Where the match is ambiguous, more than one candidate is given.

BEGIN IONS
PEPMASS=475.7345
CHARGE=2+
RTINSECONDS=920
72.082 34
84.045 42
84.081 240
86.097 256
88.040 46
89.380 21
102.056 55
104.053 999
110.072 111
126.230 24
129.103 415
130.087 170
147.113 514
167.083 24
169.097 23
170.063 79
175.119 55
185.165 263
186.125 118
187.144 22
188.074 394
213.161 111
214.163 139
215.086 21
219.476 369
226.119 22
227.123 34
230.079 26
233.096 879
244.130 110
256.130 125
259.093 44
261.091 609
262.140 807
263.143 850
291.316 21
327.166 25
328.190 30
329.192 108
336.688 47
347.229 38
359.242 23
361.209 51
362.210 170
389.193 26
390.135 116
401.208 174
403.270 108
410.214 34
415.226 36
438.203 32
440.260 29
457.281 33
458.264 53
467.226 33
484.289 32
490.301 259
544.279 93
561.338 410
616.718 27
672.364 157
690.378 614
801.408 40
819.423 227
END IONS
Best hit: MEEASK(cam)AK
Confidence in the match: likely, 75%
Other contenders: n/a
Measured neutral mass: 949.454 Da
Fragment assignments:
y1	147.11
y3	403.27
y4	490.30
y5	561.34
y6	690.38
y7	819.42
y7^2+	410.21
b2	261.09
b3	390.14
y1-H2O	129.10
y1-NH3	130.09
y6-H2O	672.36
y6-H2O^2+	336.69
y7-H2O	801.41
y7-H2O^2+	401.21
a2	233.10
p-NH3^2+	467.23
int EE	259.09
imm. E-H2O	84.05
imm. K-NH3	84.08
imm. E	102.06
imm. M	104.05

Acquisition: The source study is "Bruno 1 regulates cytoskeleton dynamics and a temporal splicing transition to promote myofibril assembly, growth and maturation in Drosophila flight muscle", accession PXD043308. Sample source (organism): Drosophila melanogaster. Experimental condition: material: flight muscle. Digestion enzyme: trypsin. MS2 spectra: HCD, acquired on Q Exactive HF.